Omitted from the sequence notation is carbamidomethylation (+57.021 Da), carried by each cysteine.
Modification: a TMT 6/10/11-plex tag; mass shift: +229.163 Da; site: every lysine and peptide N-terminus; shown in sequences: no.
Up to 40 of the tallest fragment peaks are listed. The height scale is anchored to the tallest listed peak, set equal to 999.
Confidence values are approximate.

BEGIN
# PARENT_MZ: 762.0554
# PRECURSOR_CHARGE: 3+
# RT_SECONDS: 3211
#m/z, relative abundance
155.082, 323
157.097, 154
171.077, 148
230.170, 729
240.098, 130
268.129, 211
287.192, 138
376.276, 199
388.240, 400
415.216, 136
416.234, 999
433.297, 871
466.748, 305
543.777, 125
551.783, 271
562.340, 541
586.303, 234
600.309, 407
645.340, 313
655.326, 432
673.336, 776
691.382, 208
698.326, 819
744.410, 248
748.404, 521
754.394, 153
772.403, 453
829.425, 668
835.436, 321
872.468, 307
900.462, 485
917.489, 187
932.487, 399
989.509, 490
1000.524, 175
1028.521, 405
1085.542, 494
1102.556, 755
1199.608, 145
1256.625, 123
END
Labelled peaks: 376.276 (y(1)), 433.297 (y(2)), 562.340 (y(3)), 691.382 (y(4)), 748.404 (y(5)), 835.436 (y(6)), 932.487 (y(7)), 466.748 (y(7) 2+), 989.509 (y(8)), 1102.556 (y(9)), 551.783 (y(9) 2+), 1199.608 (y(10)), 600.309 (y(10) 2+), 1256.625 (y(11)), 287.192 (b(1)), 416.234 (b(2)), 586.303 (b(4)), 673.336 (b(5)), 772.403 (b(6)), 829.425 (b(7)), 900.462 (b(8)), 1028.521 (b(9)), 1085.542 (b(10)), 655.326 (b(5)-H2O), 754.394 (b(6)-H2O), 388.240 (a(2)), 645.340 (a(5)), 744.410 (a(6)), 872.468 (a(8)), 1000.524 (a(9)), 155.082 (int. GP), 157.097 (int. VG), 171.077 (int. P(+15.99)G), 268.129 (int. GPP(+15.99)), 230.170 (intact tag)
Proposed sequence: GEP(+15.99)GSVGAQGPP(+15.99)GPSGEEGK (moderate, 75%)
Measured neutral mass: 2283.144 Da

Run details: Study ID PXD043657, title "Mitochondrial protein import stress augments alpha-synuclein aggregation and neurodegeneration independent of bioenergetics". Organism(s): Mus musculus. Recorded for this sample: material: spinal cord, Triton X-100 insoluble fraction; extract: 0.5% Triton X-100 insoluble fraction. Digestion of the proteins employed trypsin. Which instrument? Orbitrap Fusion Lumos.